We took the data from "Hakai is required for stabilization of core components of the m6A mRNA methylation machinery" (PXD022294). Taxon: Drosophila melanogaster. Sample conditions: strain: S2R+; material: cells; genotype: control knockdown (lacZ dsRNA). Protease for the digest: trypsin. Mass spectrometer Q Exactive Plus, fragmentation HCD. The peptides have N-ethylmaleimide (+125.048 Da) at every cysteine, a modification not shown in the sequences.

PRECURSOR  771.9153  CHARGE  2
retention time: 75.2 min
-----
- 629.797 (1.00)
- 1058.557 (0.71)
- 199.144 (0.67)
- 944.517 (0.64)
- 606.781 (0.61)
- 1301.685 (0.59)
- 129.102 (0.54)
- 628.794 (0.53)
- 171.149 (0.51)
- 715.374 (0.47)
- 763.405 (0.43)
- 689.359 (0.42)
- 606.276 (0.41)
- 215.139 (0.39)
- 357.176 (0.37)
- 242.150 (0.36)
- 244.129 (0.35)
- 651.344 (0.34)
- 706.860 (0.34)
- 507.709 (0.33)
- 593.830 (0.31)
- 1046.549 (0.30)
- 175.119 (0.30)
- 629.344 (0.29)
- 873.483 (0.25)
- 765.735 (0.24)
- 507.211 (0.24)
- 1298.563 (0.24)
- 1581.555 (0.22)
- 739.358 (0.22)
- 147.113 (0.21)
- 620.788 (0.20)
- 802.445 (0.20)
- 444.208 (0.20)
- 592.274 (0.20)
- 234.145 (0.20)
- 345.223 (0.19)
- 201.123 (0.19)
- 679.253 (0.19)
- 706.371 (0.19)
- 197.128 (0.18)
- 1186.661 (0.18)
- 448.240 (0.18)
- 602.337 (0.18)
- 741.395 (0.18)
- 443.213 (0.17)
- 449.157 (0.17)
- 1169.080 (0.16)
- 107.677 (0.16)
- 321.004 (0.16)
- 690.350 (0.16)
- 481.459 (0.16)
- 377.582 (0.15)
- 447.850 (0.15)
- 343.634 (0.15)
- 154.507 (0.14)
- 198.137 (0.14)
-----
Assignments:
* 175.12 = y1
* 345.22 = y3
* 602.34 = y5
* 689.36 = y6
* 802.45 = y7
* 873.48 = y8
* 944.52 = y9
* 1058.56 = y10
* 1186.66 = y11
* 593.83 = y11^2
* 1301.69 = y12
* 651.34 = y12^2
* 715.37 = y13^2
* 242.15 = b2
* 357.18 = b3
* 741.40 = b7
* 706.37 = y13-H2O^2
* 706.86 = y13-NH3^2
* 763.41 = prec-NH3^2
Top hit: IQDKNAALSQELGR
P(correct): 0.99
Modified residues: none
Formula: C64H111N21O23
Precursor mass error: -0.1 ppm
Matched intensity: 38%
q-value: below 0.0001
Protein: Karst, isoform E (kst, A8JNJ6)
Protein positions: 1992-2005
Taxon: Drosophila melanogaster
Observed mass: 1541.816 Da